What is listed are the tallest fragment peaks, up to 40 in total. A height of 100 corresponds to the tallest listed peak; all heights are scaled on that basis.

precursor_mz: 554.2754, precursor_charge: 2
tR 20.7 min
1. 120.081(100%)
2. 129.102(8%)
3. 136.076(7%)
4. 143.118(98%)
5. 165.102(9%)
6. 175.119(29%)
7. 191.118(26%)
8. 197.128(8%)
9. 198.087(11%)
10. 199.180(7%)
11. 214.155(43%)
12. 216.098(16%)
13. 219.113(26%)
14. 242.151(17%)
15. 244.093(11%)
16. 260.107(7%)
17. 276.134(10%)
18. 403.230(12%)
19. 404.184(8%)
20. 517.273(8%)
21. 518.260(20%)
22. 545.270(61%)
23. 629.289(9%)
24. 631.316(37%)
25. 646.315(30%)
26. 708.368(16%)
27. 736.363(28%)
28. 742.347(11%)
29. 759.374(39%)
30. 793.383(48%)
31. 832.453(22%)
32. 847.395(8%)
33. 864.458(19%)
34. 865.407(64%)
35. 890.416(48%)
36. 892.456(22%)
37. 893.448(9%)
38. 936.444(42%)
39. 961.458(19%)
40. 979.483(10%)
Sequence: QSVFQDVER
Assignment confidence: high, 99%
Mods: none; Theoretical neutral mass: 1106.5356 Da; Backbone bonds with an ion: 7 of 8; Residues whose order the peaks leave open: V7-E8
Fragment matches: 120.081 [immonium F], 175.119 [y1], 198.087 [b2-18], 216.098 [b2], 403.230 [y3], 518.260 [y4], 545.270 [parent-18^2], 629.289 [y5-17], 646.315 [y5], 793.383 [y6], 892.456 [y7], 979.483 [y8]
Probably mixed in: FAMQNLNDR [z=2] - 219.113 [b2], 517.273 [y4], 631.316 [y5], 759.374 [y6], 890.416 [y7], 961.458 [y8]

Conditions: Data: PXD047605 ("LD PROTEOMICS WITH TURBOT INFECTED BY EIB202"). organism=Scophthalmus maximus. Peptides were generated by digestion with trypsin. Acquisition details: instrument Q Exactive HF, fragmentation HCD.